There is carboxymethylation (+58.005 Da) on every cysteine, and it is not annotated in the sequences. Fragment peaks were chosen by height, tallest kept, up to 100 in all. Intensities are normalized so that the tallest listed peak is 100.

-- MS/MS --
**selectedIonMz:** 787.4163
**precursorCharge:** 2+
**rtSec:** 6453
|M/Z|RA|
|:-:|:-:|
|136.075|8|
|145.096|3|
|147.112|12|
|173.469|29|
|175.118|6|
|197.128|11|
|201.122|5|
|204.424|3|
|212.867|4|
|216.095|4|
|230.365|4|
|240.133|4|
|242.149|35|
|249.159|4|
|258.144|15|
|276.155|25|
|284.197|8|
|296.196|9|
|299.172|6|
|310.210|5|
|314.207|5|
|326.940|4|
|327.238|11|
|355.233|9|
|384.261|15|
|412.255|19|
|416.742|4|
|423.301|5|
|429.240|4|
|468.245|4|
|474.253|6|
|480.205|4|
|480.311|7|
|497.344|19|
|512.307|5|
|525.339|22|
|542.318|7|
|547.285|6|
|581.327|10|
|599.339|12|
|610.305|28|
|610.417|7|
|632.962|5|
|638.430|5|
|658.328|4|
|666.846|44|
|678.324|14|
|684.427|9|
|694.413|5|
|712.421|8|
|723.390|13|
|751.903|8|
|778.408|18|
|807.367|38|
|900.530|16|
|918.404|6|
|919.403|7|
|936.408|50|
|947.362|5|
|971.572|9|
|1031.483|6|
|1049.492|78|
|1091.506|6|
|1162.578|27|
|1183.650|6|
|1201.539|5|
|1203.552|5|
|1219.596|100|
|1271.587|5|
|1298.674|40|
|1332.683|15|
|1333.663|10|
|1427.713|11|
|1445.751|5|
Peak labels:
  147.11 y1
  276.16 y2
  547.29 y4
  678.32 y5
  807.37 y6
  936.41 y7
  1049.49 y8
  1162.58 y9
  1219.60 y10
  610.31 y10²⁺
  1332.68 y11
  666.85 y11²⁺
  1445.75 y12
  723.39 y12²⁺
  751.90 y13²⁺
  242.15 b3
  355.23 b4
  412.26 b5
  525.34 b6
  638.43 b7
  1183.65 b11
  1298.67 b12
  1427.71 b13
  258.14 y2-H2O
  918.40 y7-H2O
  1031.48 y8-H2O
  658.33 y11-NH3²⁺
  327.24 a4
  384.26 a5
  497.34 a6
  778.41 precursor-H2O²⁺
  284.20 int. GLL
  919.40 y7-H2O iso1
Rank 1: AGLLGLLEEMRDEK
Assignment confidence: secure
Runners-up: none found
Modifications: none
Chemical formula: C67H116N18O23S
Monoisotopic mass: 1572.8181 Da
Precursor error: -0.1 ppm
Cleavages seen: 13 of 13
Observed mass: 1572.818 Da
Order not fixed by the main ion series: none

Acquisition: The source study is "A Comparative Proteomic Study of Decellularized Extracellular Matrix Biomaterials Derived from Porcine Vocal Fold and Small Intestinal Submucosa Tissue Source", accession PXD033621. The sample was taken from Sus scrofa. Sample conditions: material: vocal fold; treatment: native (not decellularized). The protease used was trypsin. Instrument | Orbitrap Fusion.